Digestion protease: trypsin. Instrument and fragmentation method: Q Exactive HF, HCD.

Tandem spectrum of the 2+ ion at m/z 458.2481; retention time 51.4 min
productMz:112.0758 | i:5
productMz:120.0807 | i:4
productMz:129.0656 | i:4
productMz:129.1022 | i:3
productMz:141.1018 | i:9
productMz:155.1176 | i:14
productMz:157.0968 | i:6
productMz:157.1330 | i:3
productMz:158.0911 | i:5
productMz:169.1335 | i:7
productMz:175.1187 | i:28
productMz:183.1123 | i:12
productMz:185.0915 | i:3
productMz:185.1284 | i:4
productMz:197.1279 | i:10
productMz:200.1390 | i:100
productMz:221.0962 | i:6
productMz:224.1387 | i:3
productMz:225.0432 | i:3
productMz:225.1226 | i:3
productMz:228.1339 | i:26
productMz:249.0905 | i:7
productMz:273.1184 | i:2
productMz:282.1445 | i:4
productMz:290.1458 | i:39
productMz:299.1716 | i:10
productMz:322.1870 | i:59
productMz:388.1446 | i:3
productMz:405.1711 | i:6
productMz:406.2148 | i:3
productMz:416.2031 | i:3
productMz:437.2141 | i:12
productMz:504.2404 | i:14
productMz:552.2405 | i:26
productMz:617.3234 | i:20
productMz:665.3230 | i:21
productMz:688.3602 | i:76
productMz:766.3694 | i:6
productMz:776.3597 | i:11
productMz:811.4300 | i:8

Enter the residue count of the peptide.
Its length is 8 residues.

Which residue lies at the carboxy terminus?
Arginine, symbol R.

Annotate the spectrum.
175.1187	y1+ +R
290.1458	y2+ +D
405.1711	y3+ +D
504.2404	y4+ +V
617.3234	y5+ +I
688.3602	y6+ +A
228.1339	b2+ +NL
299.1716	b3+ +A
158.0911	y1-NH3+
273.1184	y2-NH3+
388.1446	y3-NH3+
282.1445	b3-NH3+
200.1390	a2+
157.1330	internal LA-CO
185.1284	internal LA

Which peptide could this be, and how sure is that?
{"NLAIVDDR": "very high"}